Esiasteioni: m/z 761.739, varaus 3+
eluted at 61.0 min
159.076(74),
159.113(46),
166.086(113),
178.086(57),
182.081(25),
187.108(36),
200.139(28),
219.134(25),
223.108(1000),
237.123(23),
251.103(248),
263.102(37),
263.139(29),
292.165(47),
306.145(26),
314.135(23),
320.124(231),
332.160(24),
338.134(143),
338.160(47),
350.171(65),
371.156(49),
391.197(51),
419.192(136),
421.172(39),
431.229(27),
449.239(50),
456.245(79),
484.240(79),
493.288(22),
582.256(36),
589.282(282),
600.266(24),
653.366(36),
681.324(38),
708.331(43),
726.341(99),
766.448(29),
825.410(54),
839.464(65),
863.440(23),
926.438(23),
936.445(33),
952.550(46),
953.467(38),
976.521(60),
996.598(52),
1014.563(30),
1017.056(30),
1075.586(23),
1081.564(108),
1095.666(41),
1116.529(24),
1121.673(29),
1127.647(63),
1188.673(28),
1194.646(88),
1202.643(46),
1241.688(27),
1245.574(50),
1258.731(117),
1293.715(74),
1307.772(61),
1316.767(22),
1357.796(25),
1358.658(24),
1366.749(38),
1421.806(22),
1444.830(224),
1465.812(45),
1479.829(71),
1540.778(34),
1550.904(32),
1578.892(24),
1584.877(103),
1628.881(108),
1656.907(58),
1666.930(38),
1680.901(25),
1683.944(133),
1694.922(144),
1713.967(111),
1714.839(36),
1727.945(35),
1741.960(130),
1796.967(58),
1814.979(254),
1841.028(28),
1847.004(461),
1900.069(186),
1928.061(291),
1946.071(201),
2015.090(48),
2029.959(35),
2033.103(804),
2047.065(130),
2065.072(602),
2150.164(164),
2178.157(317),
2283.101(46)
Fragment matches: {"219.134": "y2 +IS", "589.282": "y6", "726.341": "y7 +H", "825.410": "y8 +V", "953.467": "y9 +Q", "1081.564": "y10 +K", "1194.646": "y11 +L", "1293.715": "y12 +V", "1421.806": "y13 +K", "1584.877": "y14 +Y", "1683.944": "y15 +V", "1847.004": "y16 +Y", "1946.071": "y17 +V", "2033.103": "y18 +S", "1017.056": "y18++", "251.103": "b2 +SY", "338.134": "b3 +S", "600.266": "b5 +VY", "1202.643": "b10", "1694.922": "b14", "2065.072": "b18", "2178.157": "b19 +I", "708.331": "y7-H2O", "936.445": "y9-NH3", "1666.930": "y15-NH3", "1928.061": "y17-H2O", "2015.090": "y18-H2O", "320.124": "b3-H2O", "419.192": "b4-H2O", "582.256": "b5-H2O", "681.324": "b6-H2O", "2047.065": "b18-H2O", "223.108": "a2", "2150.164": "a19", "159.113": "internal SV-CO", "187.108": "internal SV", "263.139": "internal VY", "292.165": "internal YK", "314.135": "internal PDT", "332.160": "internal YSV-H2O", "350.171": "internal YSV", "371.156": "internal PDTG", "449.239": "internal SVYV", "484.240": "internal PDTGI", "493.288": "internal KQVH"}
Peptide: SYSVYVYKVLKQVHPDTGIS (confidence 99%)
Chemical formula: C106H163N25O31 | Calculated mass: 2282.1947 Da | Share of listed intensity explained: 68% | Cleavages seen: 15 of 19 | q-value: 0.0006 | Measured neutral mass: 2282.195 Da | Residues whose order the peaks leave open: S1-Y2, P15-G18
Likely also present: SAFDPLKNQDEINKNVM[+15.9949]SAF (3+), giving b2 159.076, y1 166.086, y2 237.123, b3 306.145, b4 421.172, y8 926.438, b10 1116.529, b11 1245.574, b12 1358.658, b15 1714.839

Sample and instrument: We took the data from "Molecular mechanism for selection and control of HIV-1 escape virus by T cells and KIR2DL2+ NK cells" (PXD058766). The study covers Homo sapiens and Human immunodeficiency virus 1. The study examines how HLA-C*12:02-restricted CD8+ T cells select an HIV-1 Pol escape mutant (PolV472A) and how KIR2DL2+ NK cells recognise cells infected with it. HLA class I immunopeptidomes were profiled from CD4.221-C*12:02 cells infected with wild-type NL4-3 or the PolV472A mutant virus, each sample split into odd and even HPLC fraction pools. Conditions of this sample: strain: CD4.221-C*12:02; material: B lymphoblastoid cells; treatment: HIV-1 NL4-3 PolV472A infection; genotype: virus Pol V472A mutant; time: 3 days post infection; extract: HLA class I peptides (W6/32 immunoprecipitation); fraction: even fraction pool. Digestion: none; peptides measured without protease treatment. Instrument = Q Exactive HF.